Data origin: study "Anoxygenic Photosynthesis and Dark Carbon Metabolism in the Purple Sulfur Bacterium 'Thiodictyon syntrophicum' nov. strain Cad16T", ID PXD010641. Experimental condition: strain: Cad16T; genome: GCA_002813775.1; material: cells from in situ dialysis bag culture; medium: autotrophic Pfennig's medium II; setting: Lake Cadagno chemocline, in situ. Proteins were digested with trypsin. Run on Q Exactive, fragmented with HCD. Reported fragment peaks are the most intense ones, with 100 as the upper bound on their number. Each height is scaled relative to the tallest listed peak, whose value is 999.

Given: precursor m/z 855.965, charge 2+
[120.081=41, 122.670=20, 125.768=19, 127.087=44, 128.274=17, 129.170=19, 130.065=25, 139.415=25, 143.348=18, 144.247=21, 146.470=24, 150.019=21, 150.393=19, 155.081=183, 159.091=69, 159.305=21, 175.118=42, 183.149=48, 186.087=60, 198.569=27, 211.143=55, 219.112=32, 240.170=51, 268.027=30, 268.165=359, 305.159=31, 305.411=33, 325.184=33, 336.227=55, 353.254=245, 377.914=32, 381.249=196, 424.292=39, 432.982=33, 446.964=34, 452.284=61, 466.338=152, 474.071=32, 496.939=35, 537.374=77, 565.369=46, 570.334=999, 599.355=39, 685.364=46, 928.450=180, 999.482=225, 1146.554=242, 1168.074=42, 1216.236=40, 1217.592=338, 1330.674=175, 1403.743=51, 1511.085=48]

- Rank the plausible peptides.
  1. GPLILAFANEDPGAVAR (confident)

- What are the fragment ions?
  Imm-F = 120.081; a2 = 127.087; b2 = 155.081; y1 = 175.118; PL-CO internal = 183.149; AN internal = 186.087; PL internal = 211.143; AF internal = 219.112; a3 = 240.170; b3 = 268.165; PGAV internal = 325.184; a4 = 353.254; b4 = 381.249; a6 = 537.374; b6 = 565.369; y6 = 570.334; y7 = 685.364; y9 = 928.450; y10 = 999.482; y11 = 1146.554; y12 = 1217.592; y13 = 1330.674

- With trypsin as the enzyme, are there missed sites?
  Missed cleavages: none.

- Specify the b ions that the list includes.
  b2, b3, b4 and b6.

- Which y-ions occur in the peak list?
  y1, y6, y7, y9, y10, y11, y12 and y13.

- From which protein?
  Large ribosomal subunit protein uL10 (rplJ, A0A2K8U631), residues 78 to 94.